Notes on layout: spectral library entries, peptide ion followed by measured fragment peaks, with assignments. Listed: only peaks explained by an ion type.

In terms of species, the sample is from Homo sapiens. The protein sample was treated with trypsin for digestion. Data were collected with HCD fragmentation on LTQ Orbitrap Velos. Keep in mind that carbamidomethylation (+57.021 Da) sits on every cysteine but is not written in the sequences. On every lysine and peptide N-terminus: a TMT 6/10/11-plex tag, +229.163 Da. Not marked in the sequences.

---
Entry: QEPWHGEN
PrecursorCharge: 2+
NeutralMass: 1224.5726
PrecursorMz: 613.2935
mz_array: [102.0550,110.0714,133.0609,159.0764,159.0918,167.0928,187.0714,195.0876,230.1703,244.0926,256.1443,284.1393,296.1505,306.1196,324.1302,324.1456,330.2339,358.2289,421.1982,438.1723,439.1570,454.2352,456.1837,459.2765,487.2715,584.3242,742.4084,770.4031]
intensity_array: [32,999,81,38,136,52,25,172,218,18,42,27,15,54,37,34,150,353,25,16,31,27,61,184,812,363,415,305]
annotation: ["E immonium","H immonium","y1","int GE-CO","W immonium","int HG-CO","int GE","int HG","tag ion","y2-H2O","int PW-CO","int PW","int WH-CO","int HGE-H2O","int HGE","int WH","a1","b1","int PWH","y4-H2O","y4-NH3","b5(2+)","y4","a2","b2","b3","a4","b4"]
Confidence: 0.95

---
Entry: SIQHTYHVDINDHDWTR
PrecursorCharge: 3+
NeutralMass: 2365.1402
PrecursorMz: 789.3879
mz_array: [101.0710,110.0715,136.0758,175.1190,209.1397,221.1033,230.1703,237.1347,239.1139,253.0932,259.1401,273.1347,276.1666,301.1295,317.2022,348.2056,352.1616,368.1199,389.7241,398.7293,402.1771,402.2914,430.2863,445.2184,462.2459,482.1632,530.3500,548.7905,558.3448,577.2729,667.4089,695.4036,697.3054,714.3319,768.4564,778.4406,796.4510,829.3586,931.5192,941.5031,943.4017,959.5142,1056.4851,1171.5121,1270.5797,1407.6378]
intensity_array: [36,999,52,160,112,55,242,55,40,128,39,80,43,90,155,138,70,44,252,158,51,94,242,35,375,61,116,34,720,60,99,191,33,317,54,88,123,34,49,46,57,71,105,118,86,33]
annotation: ["Q immonium","H immonium","Y immonium","y1","int HV-CO","int HT-H2O","tag ion","int HV","int HT","int DH","y2-NH3","int YH-CO","y2","int YH","b1","b4(2+)","int HVD","int DHD","b5-H2O(2+)","b5(2+)","int HTY","a2","b2","y3-NH3","y3","int NDHD","a3","b7(2+)","b3","y4","a4","b4","y5-NH3","y5","a5","b5-H2O","b5","y6","a6","b6-H2O","y7","b6","y8","y9","y10","y11"]
Confidence: 0.99

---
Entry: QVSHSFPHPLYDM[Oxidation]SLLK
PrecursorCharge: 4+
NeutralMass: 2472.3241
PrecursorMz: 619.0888
mz_array: [110.0715,120.0809,136.0758,183.1492,207.1241,211.1441,230.1703,235.1190,330.2338,332.1923,341.1976,358.2288,375.7083,376.2759,383.8713,384.7136,429.3022,449.2426,457.2972,458.2479,489.2344,489.3601,506.7742,526.3186,544.3292,566.2986,575.3038,602.4438,623.8292,653.3933,680.3712,680.8734,681.3892,689.4756,740.4249,750.4099,768.4202,819.4171,887.4933,897.4776,915.4882,1121.6051,1149.5995]
intensity_array: [808,117,140,226,402,165,583,230,53,53,157,240,270,900,52,281,49,203,210,208,164,999,116,79,366,53,357,162,41,48,45,46,145,132,52,70,242,109,111,119,301,46,80]
annotation: ["H immonium","F immonium","Y immonium","int PL-CO","int PH-CO","int PL","tag ion","int PH","a1","b4-H2O(2+)","b4(2+)","b1","b5-H2O(2+)","y1","b8(3+)","b5(2+)","a2","b6-H2O(2+)","b2","b6(2+)","int PLYD","y2","b7(2+)","b3-H2O","b3","b8-H2O(2+)","b8(2+)","y3","b9(2+)","a4","b10(2+)","b10(2+) 13C","b4","y4","a5","b5-H2O","b5","b12(2+)","a6","b6-H2O","b6","a8","b8"]
Confidence: 0.99

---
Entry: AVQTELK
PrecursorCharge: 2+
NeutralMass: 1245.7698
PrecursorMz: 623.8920
mz_array: [101.0711,102.0551,213.0871,228.1343,230.1704,231.0977,273.2125,301.2074,341.1455,359.1562,372.2810,376.2758,400.2759,489.3597,500.3393,528.3344,600.3920,601.3867,611.3712,618.4024,629.3816,719.4501,730.4297,740.4142,758.4244,830.4798,847.5084,871.5074,946.5764]
intensity_array: [58,38,28,43,999,32,290,551,28,25,156,342,327,228,79,235,34,61,27,128,118,185,101,34,230,40,90,57,80]
annotation: ["Q immonium","E immonium","int TE-H2O","int VQ","tag ion","int TE","a1","b1","int QTE-H2O","int QTE","a2","y1","b2","y2","a3","b3","y3-H2O","a4","b4-H2O","y3","b4","y4","a5","b5-H2O","b5","y5-NH3","y5","b6","y6"]
Confidence: 0.99

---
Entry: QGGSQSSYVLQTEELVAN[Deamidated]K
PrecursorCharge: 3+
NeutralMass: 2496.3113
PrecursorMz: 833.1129
mz_array: [101.0711,102.0550,136.0759,203.1027,212.1032,213.0871,230.1137,230.1704,231.0976,241.0820,242.1501,243.1345,259.0926,330.2338,342.1300,358.2289,360.1401,372.1768,376.2758,472.2719,474.2769,491.3029,541.2932,559.3040,562.3398,661.4084,687.3624,746.3988,756.3843,774.3939,774.4930,843.4158,861.4264,903.5353,996.4948,1006.4775,1024.4894,1095.5620,1123.5574,1133.6250,1208.6462,1236.6394]
intensity_array: [127,51,767,77,114,94,49,436,189,90,141,58,82,49,70,160,105,42,972,156,90,724,39,189,999,393,214,62,81,209,117,625,703,83,325,119,861,124,500,42,50,204]
annotation: ["Q immonium","E immonium","Y immonium","int TE-CO","int QT-H2O","int TE-H2O","int QT","tag ion","int TE","int EE-H2O","int LQ","int EL","int EE","a1","int TEE-H2O","b1","int TEE","int EEL","y1","b3","y2-NH3","y2","b4-H2O","b4","y3","y4","b5","a6","b6-H2O","b6","y5","b7-H2O","b7","y6","a8","b8-H2O","b8","a9","b9","y8","a10","b10"]
Confidence: 0.99